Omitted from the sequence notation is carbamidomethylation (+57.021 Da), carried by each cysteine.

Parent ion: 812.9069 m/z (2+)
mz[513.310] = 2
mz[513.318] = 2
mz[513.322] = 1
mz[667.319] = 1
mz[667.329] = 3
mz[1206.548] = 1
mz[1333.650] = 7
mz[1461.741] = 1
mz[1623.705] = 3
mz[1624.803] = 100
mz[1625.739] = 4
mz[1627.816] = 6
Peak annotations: 513.318 is y4 | 1333.650 is y11 | 667.319 is y11^2 | 1461.741 is y12 | 1624.803 is precursor
Likeliest peptide: YKKGDEEFDLPQR, 90%
Formula: C72H109N19O24; Error: +6.1 ppm; Bonds covered: 3 of 12; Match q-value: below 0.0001; Observed mass: 1623.799 Da; Order taken from the database: K3-D9, L10-R13

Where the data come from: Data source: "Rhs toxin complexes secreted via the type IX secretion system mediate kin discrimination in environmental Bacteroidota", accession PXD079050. The sample was taken from Chryseobacterium nematophagum. Sample details: material: culture supernatant (secreted proteins); time: overnight culture; extract: TCA precipitation. The digesting enzyme was trypsin. Measured on timsTOF HT.